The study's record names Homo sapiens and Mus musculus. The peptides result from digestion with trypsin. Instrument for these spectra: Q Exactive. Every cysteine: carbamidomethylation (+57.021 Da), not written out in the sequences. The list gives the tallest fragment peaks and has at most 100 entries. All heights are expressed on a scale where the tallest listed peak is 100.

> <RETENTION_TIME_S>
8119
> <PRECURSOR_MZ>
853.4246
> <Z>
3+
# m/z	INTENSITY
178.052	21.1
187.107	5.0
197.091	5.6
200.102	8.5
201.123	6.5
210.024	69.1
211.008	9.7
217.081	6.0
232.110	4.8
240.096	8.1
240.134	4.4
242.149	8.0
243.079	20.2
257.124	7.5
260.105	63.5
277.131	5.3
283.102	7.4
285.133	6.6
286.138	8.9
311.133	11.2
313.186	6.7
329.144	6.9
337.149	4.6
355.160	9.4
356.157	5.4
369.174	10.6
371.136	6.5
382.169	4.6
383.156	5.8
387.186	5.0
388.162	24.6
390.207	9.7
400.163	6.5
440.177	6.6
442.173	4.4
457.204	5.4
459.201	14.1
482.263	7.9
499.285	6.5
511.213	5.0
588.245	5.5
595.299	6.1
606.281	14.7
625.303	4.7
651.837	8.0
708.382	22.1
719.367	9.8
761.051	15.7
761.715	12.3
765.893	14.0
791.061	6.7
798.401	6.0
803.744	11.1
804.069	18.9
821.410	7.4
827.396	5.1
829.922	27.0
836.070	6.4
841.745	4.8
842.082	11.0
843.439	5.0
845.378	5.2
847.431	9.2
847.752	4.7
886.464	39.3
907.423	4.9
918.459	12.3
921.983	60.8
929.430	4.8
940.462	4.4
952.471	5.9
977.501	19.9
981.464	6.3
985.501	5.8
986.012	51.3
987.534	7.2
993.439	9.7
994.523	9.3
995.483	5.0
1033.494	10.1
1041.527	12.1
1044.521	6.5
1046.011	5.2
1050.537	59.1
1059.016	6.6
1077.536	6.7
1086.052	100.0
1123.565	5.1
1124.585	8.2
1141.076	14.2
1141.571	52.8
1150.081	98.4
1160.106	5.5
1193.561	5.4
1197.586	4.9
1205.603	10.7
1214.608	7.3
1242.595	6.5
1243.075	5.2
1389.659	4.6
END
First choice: MQQAEQALQDILRDAQISEGASR (secure, 99%)
PTMs: none | Chemical formula: C104H176N34O39S | Monoisotopic mass: 2557.2555 Da | Error: -1.4 ppm | Bond coverage: 17 of 22 | Order not shown by the fragments: M1-Q2, S18-E19, G20-R23
Assigned peaks:
1086.052 y20++
1150.081 y21++
260.105 b2
921.983 y17++
1050.537 y19++
1141.571 y21-NH3++
986.012 y18++
886.464 y16++
829.922 y15++
388.162 b3
708.382 y13++
243.079 b2-NH3
977.501 y18-NH3++
606.281 y6
1141.076 y21-H2O++
459.201 b4
765.893 y14++
918.459 y9
1041.527 y19-H2O++
311.133 internal-QAE-H2O
1205.603 y22-NH3++
1033.494 y10
719.367 y7
390.207 y4
847.431 y8
200.102 internal-QA
242.149 internal-LQ
651.837 y12++
257.124 internal-QQ
821.410 y15-NH3++
329.144 internal-QAE
1077.536 y20-NH3++
313.186 internal-QAL
371.136 b3-NH3
201.123 internal-IS
595.299 y11++
217.081 internal-SE
588.245 b5
457.204 internal-QQAE
387.186 internal-ISEG
232.110 a2
847.752 p-NH3+++
442.173 b4-NH3